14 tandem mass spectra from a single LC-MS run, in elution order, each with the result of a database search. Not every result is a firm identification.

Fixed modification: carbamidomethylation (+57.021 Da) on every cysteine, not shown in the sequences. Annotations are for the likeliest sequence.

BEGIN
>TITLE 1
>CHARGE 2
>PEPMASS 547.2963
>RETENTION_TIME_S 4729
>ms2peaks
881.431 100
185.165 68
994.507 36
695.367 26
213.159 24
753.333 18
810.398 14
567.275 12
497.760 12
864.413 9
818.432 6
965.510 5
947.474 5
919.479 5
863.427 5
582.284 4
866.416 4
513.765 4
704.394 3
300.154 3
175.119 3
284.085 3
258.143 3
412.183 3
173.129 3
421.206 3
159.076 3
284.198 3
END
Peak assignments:
y7 810.398
y8 +A 881.431
y9 +L 994.507
y9 2+ 497.760
b2 +VL 213.159
b3 +A 284.198
b4 +D(+21.98) 421.206
b7 +LAV 704.394
b8 +N 818.432
b9 +E 947.474
y2-H2O 258.143
y8-H2O 863.427
y8-NH3 864.413
a2 185.165
a9 919.479
Proposed peptides:
* VLADLAVNEK and a sodium ion in place of a proton (+21.982 Da), position not fixed by the fragments (0.90)

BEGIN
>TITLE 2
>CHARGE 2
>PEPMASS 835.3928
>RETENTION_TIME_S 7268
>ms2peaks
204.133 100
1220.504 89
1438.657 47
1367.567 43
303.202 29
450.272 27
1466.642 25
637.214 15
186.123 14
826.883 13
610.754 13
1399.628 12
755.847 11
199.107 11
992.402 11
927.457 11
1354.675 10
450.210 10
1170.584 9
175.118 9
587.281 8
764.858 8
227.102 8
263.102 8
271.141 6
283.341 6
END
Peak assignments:
y2 +GK 204.133
y3 +V 303.202
y4 +F 450.272
y10 1170.584
y12 +ND 1399.628
b3 +AAQ 271.141
b6 +NDD(+21.98) 637.214
b9 +QLN 992.402
b11 +ID 1220.504
b12 +F 1367.567
b13 +V 1466.642
y2-H2O 186.123
y13-NH3 2+ 755.847
a13 1438.657
p-NH3 2+ 826.883
int. DF 263.102
Proposed peptides:
* AAQNDDQLNIDFVGK and a sodium ion in place of a proton (+21.982 Da), position not fixed by the fragments (0.90)

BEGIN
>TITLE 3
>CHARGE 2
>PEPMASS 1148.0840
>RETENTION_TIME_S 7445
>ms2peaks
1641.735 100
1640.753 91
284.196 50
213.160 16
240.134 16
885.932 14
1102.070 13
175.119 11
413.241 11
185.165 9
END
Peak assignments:
y1 +R 175.119
y13 1640.753
b2 +IV 213.160
b3 +A 284.196
a2 185.165
int. VALE 413.241
Proposed peptides:
* IVALEKPSSQEQGQWYFQR at M+1 (0.60)

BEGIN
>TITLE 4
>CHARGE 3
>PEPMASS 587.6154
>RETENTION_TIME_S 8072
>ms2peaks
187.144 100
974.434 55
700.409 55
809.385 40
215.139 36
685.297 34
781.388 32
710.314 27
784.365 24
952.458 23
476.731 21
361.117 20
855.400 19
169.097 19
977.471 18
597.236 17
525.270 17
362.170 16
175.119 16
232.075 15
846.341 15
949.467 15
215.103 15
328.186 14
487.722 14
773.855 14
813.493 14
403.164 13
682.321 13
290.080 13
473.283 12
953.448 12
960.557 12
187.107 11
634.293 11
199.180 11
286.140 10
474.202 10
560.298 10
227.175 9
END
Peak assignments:
y5 525.270
y6 +C 685.297
y7 +V 784.365
y8 +A 855.400
y9 +P 952.458
y9 2+ 476.731
y14 2+ 773.855
b2 +TL 215.139
b5 +ACE(+21.98) 597.236
b6 +I 710.314
b7 +V 809.385
b9 +PA 977.471
a2 187.144
a6 682.321
a7 781.388
int. PA 169.097
int. AC 232.075
Proposed peptides:
* TLACEIVPAVCGSSFK plus a sodium ion in place of a proton (+21.982 Da), site not determined (0.90)

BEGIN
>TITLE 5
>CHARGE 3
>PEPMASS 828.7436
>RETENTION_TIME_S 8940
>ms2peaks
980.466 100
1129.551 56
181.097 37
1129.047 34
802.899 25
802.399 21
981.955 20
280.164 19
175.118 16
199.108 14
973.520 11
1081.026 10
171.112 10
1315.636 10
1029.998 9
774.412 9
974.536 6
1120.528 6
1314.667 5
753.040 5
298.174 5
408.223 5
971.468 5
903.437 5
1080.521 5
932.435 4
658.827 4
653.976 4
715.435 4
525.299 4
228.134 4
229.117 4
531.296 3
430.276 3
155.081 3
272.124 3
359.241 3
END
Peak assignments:
y1 +R 175.118
y3 +IA 359.241
y4 +A 430.276
y7 +TAL 715.435
y9 +EE 973.520
y15 2+ 802.399
y17 2+ +SD 903.437
y19 2+ +PG 980.466
y20 2+ +V 1029.998
y21 2+ +T 1080.521
y22 2+ +P 1129.047
b3 +AGV 228.134
b6 +PTV 525.299
y19-H2O 2+ 971.468
y22-NH3 2+ 1120.528
b5-H2O 408.223
int. PG 155.081
int. PT-CO 171.112
int. PT-H2O 181.097
int. PT 199.108
int. VPT-H2O 280.164
int. VPT 298.174
y15 2+ isotope 802.899
y21 2+ isotope 1081.026
y22 2+ isotope 1129.551
Proposed peptides:
* AGVPTVPGSDGPLPEDEETALAIAR and a sodium ion in place of a proton (+21.982 Da), position not fixed by the fragments (0.40)

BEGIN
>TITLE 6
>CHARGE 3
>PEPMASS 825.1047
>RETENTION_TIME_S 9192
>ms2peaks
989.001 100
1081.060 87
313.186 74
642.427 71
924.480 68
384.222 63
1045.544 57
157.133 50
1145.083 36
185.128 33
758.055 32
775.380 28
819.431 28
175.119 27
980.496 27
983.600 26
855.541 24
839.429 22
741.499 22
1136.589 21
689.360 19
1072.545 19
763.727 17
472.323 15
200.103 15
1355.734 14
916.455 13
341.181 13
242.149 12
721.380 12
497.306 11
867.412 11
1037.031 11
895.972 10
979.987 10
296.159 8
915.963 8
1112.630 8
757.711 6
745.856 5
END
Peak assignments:
y1 +R 175.119
y4 +ALL 472.323
y6 +GI 642.427
y7 +V 741.499
y8 +N 855.541
y9 +Q 983.600
y10 +E 1112.630
y12 2+ +NE(+21.98) 689.360
y14 2+ +GD 775.380
y15 2+ +K 839.429
y16 2+ +L 895.972
y17 2+ +G 924.480
y18 2+ +E 989.001
y19 2+ +I 1045.544
y20 2+ +A 1081.060
y21 2+ +Q 1145.083
y21 3+ 763.727
b2 +AL 185.128
b3 +Q 313.186
b4 +A 384.222
b5 +I 497.306
b14 2+ 745.856
y17-NH3 2+ 915.963
y18-H2O 2+ 979.987
y18-NH3 2+ 980.496
y20-NH3 2+ 1072.545
b3-NH3 296.159
a2 157.133
p-NH3 3+ 819.431
int. QA 200.103
int. LQ 242.149
Proposed peptides:
* ALQAIEGLKGDNEEQNVGIALLR + a sodium ion in place of a proton (+21.982 Da) (site open) (0.90)

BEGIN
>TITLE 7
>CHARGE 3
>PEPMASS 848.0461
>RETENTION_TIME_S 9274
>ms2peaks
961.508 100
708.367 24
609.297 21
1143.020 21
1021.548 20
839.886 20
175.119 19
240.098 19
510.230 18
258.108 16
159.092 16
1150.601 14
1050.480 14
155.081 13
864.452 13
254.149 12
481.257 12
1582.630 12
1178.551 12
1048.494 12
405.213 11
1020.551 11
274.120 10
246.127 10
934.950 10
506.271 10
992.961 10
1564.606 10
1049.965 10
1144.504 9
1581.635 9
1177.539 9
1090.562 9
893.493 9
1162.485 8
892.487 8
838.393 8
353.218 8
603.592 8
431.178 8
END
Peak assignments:
y1 +R 175.119
y4 +GYD 510.230
y5 +V 609.297
y6 +V 708.367
y8 +GV 864.452
y9 +P 961.508
y9 2+ 481.257
y10 +E 1090.562
y19 2+ 1049.965
y20 2+ +W 1143.020
b2 +EQ 258.108
b13 1581.635
b2-H2O 240.098
b13-NH3 1564.606
int. PG 155.081
int. CL-CO 246.127
int. PGV 254.149
int. CL 274.120
int. PGVV 353.218
Imm-W 159.092
b13 isotope 1582.630
Proposed peptides:
* EQWDDGNNVVCLEPGVVVGYDR with a sodium ion in place of a proton (+21.982 Da) (unlocalised) (0.40)

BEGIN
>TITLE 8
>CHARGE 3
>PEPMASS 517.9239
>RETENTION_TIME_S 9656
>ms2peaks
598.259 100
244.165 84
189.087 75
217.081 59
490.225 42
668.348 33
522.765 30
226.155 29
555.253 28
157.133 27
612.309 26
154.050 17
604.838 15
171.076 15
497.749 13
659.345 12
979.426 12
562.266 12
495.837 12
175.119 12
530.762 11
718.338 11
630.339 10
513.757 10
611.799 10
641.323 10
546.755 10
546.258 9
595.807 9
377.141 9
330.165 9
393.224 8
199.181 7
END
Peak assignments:
y2 +PK 244.165
y10 2+ 497.749
y11 2+ +D 555.253
y12 2+ +I 611.799
y13 2+ +L 668.348
b2 +SE 217.081
b3 +L 330.165
y2-H2O 226.155
y11-H2O 2+ 546.258
y11-NH3 2+ 546.755
y13-H2O 2+ 659.345
a2 189.087
Proposed peptides:
* SELIDAIAASADIPK with a calcium ion in place of two protons (+37.947 Da); the site is not settled (0.40)

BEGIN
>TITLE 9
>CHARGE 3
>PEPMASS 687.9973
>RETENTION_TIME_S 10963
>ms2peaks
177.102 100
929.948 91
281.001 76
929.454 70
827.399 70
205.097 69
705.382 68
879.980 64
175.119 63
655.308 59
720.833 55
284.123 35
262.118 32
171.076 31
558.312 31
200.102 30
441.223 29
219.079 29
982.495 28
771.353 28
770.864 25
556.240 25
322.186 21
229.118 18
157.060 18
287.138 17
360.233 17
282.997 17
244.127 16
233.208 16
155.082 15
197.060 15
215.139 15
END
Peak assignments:
y1 +R 175.119
y2 +F 322.186
y4 +VH 558.312
y5 +F 705.382
y13 2+ 770.864
y14 2+ +I 827.399
y16 2+ +GF 929.454
b2 +GF 205.097
b3 +G 262.118
a2 177.102
int. IT 215.139
int. DL 229.118
y16 2+ isotope 929.948
Proposed peptides:
* GFGFITPESGNDLFVHFR plus a sodium ion in place of a proton (+21.982 Da), site not determined (0.40)

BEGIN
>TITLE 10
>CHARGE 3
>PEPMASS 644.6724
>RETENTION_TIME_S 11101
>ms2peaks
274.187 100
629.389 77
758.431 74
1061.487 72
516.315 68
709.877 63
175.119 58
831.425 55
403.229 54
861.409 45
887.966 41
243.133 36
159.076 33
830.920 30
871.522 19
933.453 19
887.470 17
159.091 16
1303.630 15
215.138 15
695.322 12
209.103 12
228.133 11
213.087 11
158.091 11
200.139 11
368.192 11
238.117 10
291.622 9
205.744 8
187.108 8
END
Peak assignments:
y1 +R 175.119
y2 +V 274.187
y3 +E 403.229
y4 +L 516.315
y7 +IEL 871.522
y12 2+ 709.877
y14 2+ +NQ 830.920
y15 2+ +L 887.470
b2 +SA 159.076
b8 861.409
b10 +AE 1061.487
y1-NH3 158.091
b4-H2O 368.192
int. LN-CO 200.139
int. EI-CO 215.138
int. LN 228.133
int. EI 243.133
y14 2+ isotope 831.425
Proposed peptides:
* SALNQPLDAEIELLEVR and a sodium ion in place of a proton (+21.982 Da), position not fixed by the fragments (0.90)

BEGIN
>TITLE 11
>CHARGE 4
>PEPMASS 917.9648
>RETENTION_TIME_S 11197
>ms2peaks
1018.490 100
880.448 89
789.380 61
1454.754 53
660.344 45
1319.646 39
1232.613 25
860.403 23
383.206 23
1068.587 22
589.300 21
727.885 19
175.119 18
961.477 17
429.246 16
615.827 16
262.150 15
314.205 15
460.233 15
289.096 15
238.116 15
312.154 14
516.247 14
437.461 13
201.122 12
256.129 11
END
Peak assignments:
y1 +R 175.119
y2 +S 262.150
y5 +NNV 589.300
y6 +A 660.344
y7 +E 789.380
y9 +TA 961.477
y10 +G 1018.490
y12 +TL 1232.613
y13 +S 1319.646
b3 +DPV 312.154
b5 +FG 516.247
b9 880.448
int. IS 201.122
int. PGT-H2O 238.116
int. PGT 256.129
int. CQ 289.096
Proposed peptides:
* DPVFGPGPLPGTISGLASCQALNVSTLGTAEANNVSR at M+1 (0.90)

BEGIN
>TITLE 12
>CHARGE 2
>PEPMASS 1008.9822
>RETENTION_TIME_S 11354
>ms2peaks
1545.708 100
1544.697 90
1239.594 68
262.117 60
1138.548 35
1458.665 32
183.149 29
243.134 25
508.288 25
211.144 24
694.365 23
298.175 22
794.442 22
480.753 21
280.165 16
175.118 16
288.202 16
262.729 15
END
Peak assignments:
y1 +R 175.118
y2 +I 288.202
y4 +GY 508.288
y5 +W 694.365
y9 1138.548
y10 +T 1239.594
y13 +SSM 1544.697
b2 +FN 262.117
int. PL-CO 183.149
int. PL 211.144
int. PLS-H2O 280.165
int. PLS 298.175
y13 isotope 1545.708
Proposed peptides:
* FNPLSSMTSEEVWGYIR at M+1 (0.98)

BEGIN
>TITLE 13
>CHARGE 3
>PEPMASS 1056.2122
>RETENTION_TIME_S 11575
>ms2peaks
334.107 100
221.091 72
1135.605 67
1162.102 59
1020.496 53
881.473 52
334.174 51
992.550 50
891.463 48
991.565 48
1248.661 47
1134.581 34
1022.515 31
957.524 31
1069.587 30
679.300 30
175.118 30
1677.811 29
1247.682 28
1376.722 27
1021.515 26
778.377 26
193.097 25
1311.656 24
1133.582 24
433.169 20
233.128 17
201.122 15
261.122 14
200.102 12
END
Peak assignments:
y1 +R 175.118
y5 679.300
y6 +V 778.377
y7 +L 891.463
y8 +E 1020.496
y9 +L 1133.582
b2 +PY 261.122
y9-CH4SO 1069.587
a2 233.128
y9 isotope 1134.581
Proposed peptides:
* PYIVVFLNKADMVDDAELLELVEM(+15.99)EVR (0.90)

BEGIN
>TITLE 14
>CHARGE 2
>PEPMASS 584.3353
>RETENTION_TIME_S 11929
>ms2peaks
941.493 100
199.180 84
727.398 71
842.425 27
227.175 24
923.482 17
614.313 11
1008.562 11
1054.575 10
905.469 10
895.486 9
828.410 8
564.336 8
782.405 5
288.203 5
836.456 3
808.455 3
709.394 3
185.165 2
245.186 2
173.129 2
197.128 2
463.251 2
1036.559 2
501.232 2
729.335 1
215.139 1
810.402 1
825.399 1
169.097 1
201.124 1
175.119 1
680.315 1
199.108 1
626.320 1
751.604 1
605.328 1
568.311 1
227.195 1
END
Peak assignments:
y2 +IL 245.186
y7 842.425
y8 +V 941.493
y9 +I 1054.575
b2 +LI 227.175
b4 +VD(+21.98) 463.251
b5 +Y 626.320
b7 +PL 836.456
b8 +S 923.482
b9 +I 1036.559
b8-H2O 905.469
a2 199.180
a7 808.455
a8 895.486
int. LS-CO 173.129
int. LS 201.124
Proposed peptides:
* LIVDYPLSIL, carrying a sodium ion in place of a proton (+21.982 Da) at an undetermined site (0.90)

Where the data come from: The analysed material came from Pseudomonas aeruginosa PAO1. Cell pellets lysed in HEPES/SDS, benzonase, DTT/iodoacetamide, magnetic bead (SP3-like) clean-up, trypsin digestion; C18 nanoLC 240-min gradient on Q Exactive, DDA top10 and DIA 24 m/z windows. The sample: material: cells; medium: M9 minimal medium; time: 16 h (mid-log phase). Proteins were subjected to digestion with trypsin. Note that the instrument was Q Exactive.